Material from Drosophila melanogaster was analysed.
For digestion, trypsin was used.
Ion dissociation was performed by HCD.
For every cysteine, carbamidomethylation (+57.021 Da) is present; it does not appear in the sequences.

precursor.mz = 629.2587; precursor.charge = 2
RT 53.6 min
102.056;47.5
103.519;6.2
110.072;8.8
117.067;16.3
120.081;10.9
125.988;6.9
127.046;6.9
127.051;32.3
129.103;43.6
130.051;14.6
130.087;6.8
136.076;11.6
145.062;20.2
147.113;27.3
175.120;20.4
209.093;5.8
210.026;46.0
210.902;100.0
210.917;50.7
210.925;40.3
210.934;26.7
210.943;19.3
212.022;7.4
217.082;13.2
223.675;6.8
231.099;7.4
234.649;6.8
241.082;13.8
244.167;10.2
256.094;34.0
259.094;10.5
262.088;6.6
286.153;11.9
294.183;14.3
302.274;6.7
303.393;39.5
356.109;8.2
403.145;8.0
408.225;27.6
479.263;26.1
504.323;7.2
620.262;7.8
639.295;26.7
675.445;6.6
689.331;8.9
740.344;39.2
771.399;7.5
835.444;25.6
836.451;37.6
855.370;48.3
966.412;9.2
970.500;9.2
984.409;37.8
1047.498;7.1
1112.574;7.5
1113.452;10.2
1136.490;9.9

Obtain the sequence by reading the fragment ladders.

Precursor neutral mass is 1256.503 Da (m/z 629.2587, charge state 2+).

y series, C-terminal residue first, counted from water plus a proton (19.018):
y1 147.113: +128.095 = K
y2 294.183: +147.070 = F
y3 408.225: +114.042 = N
y4 479.263: +71.038 = A
y5 639.295: +160.032 = C(+57.02)
y6 740.344: +101.049 = T
y7 855.370: +115.026 = D
y8 984.409: +129.039 = E
y9 1113.452: +129.043 = E
What is left from the last y ion to MH+: 144.06 = perhaps G + S (order unknown)

b fragments, read from the N-terminus, starting with one proton (1.007):
b2 145.062: +144.055 = perhaps G + S (order unknown)
b4 403.145: +258.083 = tentatively E + E

That gives (144.055 Da)EEDTCANFK; these steps do not settle the rest.

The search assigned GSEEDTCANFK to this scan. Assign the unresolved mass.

144.055 = GS (calculated 144.053)
The peptide's calculated mass is 1256.498 Da.

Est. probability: 99%
Annotated peaks: immonium E = 102.056, a2 = 117.067, immonium F = 120.081, b2-H2O = 127.051, y1-H2O = 129.103, y1-NH3 = 130.087, b2 = 145.062, y1 = 147.113, b3-H2O = 256.094, y2 = 294.183, b4 = 403.145, y3 = 408.225, y4 = 479.263, y5 = 639.295, y6 = 740.344, y7 = 855.370, y8-H2O = 966.412, y8 = 984.409, y9 = 1113.452